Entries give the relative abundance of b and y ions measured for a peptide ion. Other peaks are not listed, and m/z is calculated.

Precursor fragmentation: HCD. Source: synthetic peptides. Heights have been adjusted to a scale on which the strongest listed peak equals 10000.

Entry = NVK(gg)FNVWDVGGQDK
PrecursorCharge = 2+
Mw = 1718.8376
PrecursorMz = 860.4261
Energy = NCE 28
       m/z          I annotation
   147.113        600         y1
   214.119       1100         b2
   262.140        700         y2
   447.220        900         y4
   456.257       6201         b3
   504.241       5400         y5
   603.325       6099         b4
   717.368        600         b5
   718.337       3799         y7
   753.870       7598     y12 2+
   803.405       3201     y13 2+
   816.436       1700         b6
   904.416       7402         y8
  1002.516        700         b7
  1003.484       3799         y9
  1117.542       7002         b8
  1216.611        700         b9
  1264.596      10000        y11
  1506.734       2500        y12

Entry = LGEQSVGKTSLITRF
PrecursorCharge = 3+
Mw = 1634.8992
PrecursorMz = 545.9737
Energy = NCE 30
       m/z          I annotation
   166.086        200         y1
   171.113       1600         b2
   268.663        200      y4 2+
   300.155        800         b3
   322.187        200         y2
   423.235       1600         y3
   428.214        400         b4
   483.293        200      y8 2+
   494.259        100     b10 2+
   511.803       1400      y9 2+
   515.246        100         b5
   536.319       2600         y4
   561.338        800     y10 2+
   604.854       3301     y11 2+
   614.314        200         b6
   649.403       1300         y5
   668.883       1899     y12 2+
   671.336        100         b7
   733.404       1899     y13 2+
   736.435       1500         y6
   761.915      10000     y14 2+
   799.431        200         b8
   837.483       1600         y7
   965.578        200         y8
   987.511        200        b10
  1022.599       1000         y9
  1100.595        100        b11
  1121.668        200        y10
  1208.700        100        y11

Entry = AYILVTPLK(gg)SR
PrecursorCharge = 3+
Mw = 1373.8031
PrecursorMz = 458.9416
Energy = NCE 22
       m/z          I annotation
   175.119        100         y1
   235.108       6499         b2
   252.648        200      y3 2+
   262.151       1000         y2
   309.190        100      y4 2+
   348.192       2600         b3
   357.716      10000      y5 2+
   408.240       5200      y6 2+
   457.775       2400      y7 2+
   461.276       1400         b4
   504.289       2600         y3
   514.317       3899      y8 2+
   560.344       1300         b5
   570.859       7100      y9 2+
   617.373       1000         y4
   652.390        600     y10 2+
   661.392        800         b6
   714.426      10000         y5
   815.473       5200         y6
   914.542       3101         y7
  1027.626        300         y8